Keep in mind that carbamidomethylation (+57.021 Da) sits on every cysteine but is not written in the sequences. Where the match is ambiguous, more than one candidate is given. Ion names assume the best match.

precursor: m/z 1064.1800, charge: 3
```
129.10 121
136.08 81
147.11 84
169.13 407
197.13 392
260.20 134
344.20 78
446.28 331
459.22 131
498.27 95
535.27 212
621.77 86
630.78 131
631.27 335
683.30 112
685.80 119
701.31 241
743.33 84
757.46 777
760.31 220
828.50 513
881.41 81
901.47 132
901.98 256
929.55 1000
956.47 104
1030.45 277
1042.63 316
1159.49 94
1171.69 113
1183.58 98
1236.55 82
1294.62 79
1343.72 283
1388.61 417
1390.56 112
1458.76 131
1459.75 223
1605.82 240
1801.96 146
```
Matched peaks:
y1 +K: 147.11
y2 +I: 260.20
y3 +W: 446.28
y6 +PTL: 757.46
y7 +A: 828.50
y8 +T: 929.55
y9 +I: 1042.63
y10 +E: 1171.69
y12 +GD: 1343.72
y13 +D: 1458.76
y14 +F: 1605.82
y16 +PV: 1801.96
y16^2+: 901.47
b7: 701.31
b10 +PTM: 1030.45
b11 +E: 1159.49
b12^2+ +T: 630.78
b13 +Q: 1388.61
b14^2+ +P: 743.33
y1-18: 129.10
b7-18: 683.30
b9-18: 881.41
b12-18^2+: 621.77
b13-18^2+: 685.80
internal PV-28: 169.13
internal PV: 197.13
internal PVF: 344.20
internal PVFD: 459.22
internal PTLW: 498.27
internal PVFDGD: 631.27
y16^2+ M+1: 901.98
Putative peptide: DDGSKPTPTMETQPVFDGDEITAPTLWIK via the M+1 peak
Confidence: 90%
Formula: C141H217N33O49S
Intensity explained: 86%
Cleavages seen: 17 of 28
Source protein: SPARC-related modular calcium-binding protein 1 (SMOC1, Q9H4F8)
Taxon: Homo sapiens
Precursor neutral mass: 3189.518 Da (M+1 peak)
Residues the ladder does not order: D1-T7, P8-M10, G18-D19, P24-L26

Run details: Source organism: Homo sapiens. The digestion used trypsin. The fragments were produced by HCD.